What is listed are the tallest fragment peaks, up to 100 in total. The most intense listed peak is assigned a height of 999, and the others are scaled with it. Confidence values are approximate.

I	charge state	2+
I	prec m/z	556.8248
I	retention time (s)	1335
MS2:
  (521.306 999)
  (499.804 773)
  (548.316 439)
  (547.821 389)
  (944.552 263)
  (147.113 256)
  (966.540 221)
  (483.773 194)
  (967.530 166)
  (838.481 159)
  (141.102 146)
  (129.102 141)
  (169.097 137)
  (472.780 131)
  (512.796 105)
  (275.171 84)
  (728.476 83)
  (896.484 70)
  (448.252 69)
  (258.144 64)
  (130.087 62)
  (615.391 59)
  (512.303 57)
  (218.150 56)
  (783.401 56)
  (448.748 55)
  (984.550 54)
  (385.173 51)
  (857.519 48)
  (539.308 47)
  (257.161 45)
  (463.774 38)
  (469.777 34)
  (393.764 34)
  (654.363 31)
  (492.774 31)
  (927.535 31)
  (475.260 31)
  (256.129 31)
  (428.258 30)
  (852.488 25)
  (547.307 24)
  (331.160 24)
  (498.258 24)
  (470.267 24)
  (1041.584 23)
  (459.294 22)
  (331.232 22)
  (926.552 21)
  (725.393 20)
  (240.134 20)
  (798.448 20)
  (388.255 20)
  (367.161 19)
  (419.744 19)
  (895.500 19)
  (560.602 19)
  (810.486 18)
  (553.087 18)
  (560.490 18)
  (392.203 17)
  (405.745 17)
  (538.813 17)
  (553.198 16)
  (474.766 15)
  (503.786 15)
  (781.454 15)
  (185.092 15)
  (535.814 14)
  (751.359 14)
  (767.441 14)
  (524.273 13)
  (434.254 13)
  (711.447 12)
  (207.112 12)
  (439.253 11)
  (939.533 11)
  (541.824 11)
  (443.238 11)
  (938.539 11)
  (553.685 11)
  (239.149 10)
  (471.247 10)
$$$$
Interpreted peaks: 129.102 y1-H2O, 130.087 y1-NH3, 141.102 a2, 147.113 y1, 169.097 b2, 185.092 PS internal, 256.129 b3, 257.161 y2-H2O, 258.144 y2-NH3, 275.171 y2, 367.161 b4-H2O, 385.173 b4, 388.255 y3, 419.744 b8^2, 459.294 y4, 463.774 y8-H2O^2, 472.780 y8^2, 474.766 b9-H2O^2, 475.260 b9-NH3^2, 483.773 b9^2, 498.258 b5, 512.303 y9-H2O^2, 512.796 y9-NH3^2, 521.306 y9^2, 547.821 precursor-H2O^2, 548.316 precursor-NH3^2, 615.391 y5, 654.363 b6, 711.447 y6-NH3, 725.393 b7, 728.476 y6, 810.486 a8, 838.481 b8, 857.519 y7, 926.552 y8-H2O, 927.535 y8-NH3, 938.539 a9, 944.552 y8, 966.540 b9
Proposed sequence: APSELRALQK
Posterior probability: 0.99
Formula: C48H85N15O15
Precursor error: +0.1 ppm
Order not fixed by the main ion series: none

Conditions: Experimental condition: run type: standard. Frag. method: HCD. No biological sample was used; the peptides were synthesised.